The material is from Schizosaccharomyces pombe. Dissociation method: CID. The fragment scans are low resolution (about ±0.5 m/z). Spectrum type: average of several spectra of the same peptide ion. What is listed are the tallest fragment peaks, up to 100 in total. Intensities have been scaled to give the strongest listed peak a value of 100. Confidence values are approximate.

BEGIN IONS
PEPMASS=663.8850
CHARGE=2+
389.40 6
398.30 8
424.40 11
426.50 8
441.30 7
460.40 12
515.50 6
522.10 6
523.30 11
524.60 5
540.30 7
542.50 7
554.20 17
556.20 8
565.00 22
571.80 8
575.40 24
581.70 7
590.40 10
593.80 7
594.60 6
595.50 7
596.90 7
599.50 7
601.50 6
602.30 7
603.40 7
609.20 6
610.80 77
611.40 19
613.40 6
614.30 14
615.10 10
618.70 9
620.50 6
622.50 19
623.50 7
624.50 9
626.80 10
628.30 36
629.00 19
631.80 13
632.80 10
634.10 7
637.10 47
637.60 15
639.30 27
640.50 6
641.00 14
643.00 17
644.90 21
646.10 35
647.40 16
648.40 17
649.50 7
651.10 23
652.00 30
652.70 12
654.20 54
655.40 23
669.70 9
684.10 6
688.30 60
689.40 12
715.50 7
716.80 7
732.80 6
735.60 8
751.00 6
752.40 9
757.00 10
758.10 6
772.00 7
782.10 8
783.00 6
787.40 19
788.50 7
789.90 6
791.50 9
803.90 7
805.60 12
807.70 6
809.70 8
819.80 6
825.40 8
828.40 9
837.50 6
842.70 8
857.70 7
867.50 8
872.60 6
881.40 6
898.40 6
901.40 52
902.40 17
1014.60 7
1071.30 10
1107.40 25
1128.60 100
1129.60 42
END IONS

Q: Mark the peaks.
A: a5 (398.30) | b6-NH3 (523.30) | b6 (540.30) | y11 2+ (565.00) | y12 2+ (614.30) | b7 (639.30) | y6 (688.30) | y6 13C (689.40) | b8 (752.40) | y7 (787.40) | y7 13C (788.50) | b9 (867.50) | y8 (901.40) | y8 13C (902.40) | y9 (1014.60) | y11 (1128.60) | y11 13C (1129.60)

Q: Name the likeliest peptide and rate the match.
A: VVGGLNVLDALEK (0.99)

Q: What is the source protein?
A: Peptidyl-prolyl cis-trans isomerase cyp8 (cyp8, Q09928), residues 396 to 408.

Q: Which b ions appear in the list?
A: b6, b7, b8 and b9.

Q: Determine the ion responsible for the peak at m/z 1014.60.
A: Peak m/z 1014.60 -> y9: the last 9 residues (LNVLDALEK), charge 1+.